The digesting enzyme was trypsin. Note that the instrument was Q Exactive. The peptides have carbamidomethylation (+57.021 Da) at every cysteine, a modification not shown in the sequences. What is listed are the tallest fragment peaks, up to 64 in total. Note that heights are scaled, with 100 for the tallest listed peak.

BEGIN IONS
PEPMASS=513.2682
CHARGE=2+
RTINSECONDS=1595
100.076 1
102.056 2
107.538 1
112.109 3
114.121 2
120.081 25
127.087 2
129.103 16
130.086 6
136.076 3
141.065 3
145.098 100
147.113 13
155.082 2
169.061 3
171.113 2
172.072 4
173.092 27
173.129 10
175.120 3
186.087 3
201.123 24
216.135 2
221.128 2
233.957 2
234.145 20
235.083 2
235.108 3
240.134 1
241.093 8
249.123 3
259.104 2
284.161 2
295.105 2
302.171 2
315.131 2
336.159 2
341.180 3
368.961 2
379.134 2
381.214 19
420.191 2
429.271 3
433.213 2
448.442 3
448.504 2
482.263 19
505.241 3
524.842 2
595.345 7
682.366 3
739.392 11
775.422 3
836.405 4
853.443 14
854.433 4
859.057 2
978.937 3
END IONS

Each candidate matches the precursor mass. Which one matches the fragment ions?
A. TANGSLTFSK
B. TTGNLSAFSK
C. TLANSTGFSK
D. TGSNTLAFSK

A, that is, TANGSLTFSK. Totals of matched b and y ions: 8 for A, 3 for B, 3 for C and 3 for D.

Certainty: confident
Peak labels: 120.081 [imm F], 129.103 [y1-H2O], 130.086 [y1-NH3], 145.098 [a2], 147.113 [y1], 155.082 [b2-H2O], 172.072 [internal-NG], 173.092 [b2], 173.129 [internal-SL-CO], 186.087 [internal-AN], 201.123 [internal-SL], 216.135 [y2-H2O], 221.128 [internal-TF-CO], 234.145 [y2], 235.108 [internal-FS], 241.093 [internal-NGS-H2O], 249.123 [internal-TF], 259.104 [internal-NGS], 284.161 [internal-SLT-H2O], 302.171 [internal-SLT], 336.159 [internal-TFS], 381.214 [y3], 482.263 [y4], 595.345 [y5], 739.392 [y7], 853.443 [y8]